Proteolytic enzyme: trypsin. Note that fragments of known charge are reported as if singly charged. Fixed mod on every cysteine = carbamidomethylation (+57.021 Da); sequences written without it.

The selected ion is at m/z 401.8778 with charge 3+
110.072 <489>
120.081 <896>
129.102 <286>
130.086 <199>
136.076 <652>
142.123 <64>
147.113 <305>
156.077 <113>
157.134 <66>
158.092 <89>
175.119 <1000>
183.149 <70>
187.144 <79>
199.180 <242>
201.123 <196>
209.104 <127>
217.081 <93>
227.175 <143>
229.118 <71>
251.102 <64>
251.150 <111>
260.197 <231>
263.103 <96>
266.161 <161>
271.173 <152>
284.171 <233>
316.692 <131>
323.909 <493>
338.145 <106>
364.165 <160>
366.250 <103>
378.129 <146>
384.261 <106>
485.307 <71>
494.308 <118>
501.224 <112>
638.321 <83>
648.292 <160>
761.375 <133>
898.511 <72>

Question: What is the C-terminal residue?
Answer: Residue: lysine (K).

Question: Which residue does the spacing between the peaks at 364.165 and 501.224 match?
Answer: Measured gap 137.059 versus residue mass 137.059: a match to histidine (H).

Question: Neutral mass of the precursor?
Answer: Neutral mass: 1202.612 Da; formula: (m/z − 1.00728) × 3.

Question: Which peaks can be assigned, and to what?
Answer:
y1+: 147.113
y3+: 364.165
y4+: 501.224
y5+: 648.292
y6+: 761.375
y1-H2O+: 129.102
y1-NH3+: 130.086
a2+: 187.144
imm. H: 110.072
imm. F: 120.081

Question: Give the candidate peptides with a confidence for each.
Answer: LTDILFHCGK
Reliability: 0.99

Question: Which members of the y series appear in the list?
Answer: y1, y3, y4, y5 and y6.

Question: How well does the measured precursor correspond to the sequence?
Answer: Using the theoretical m/z of 401.8779, one obtains an error of -0.2 ppm.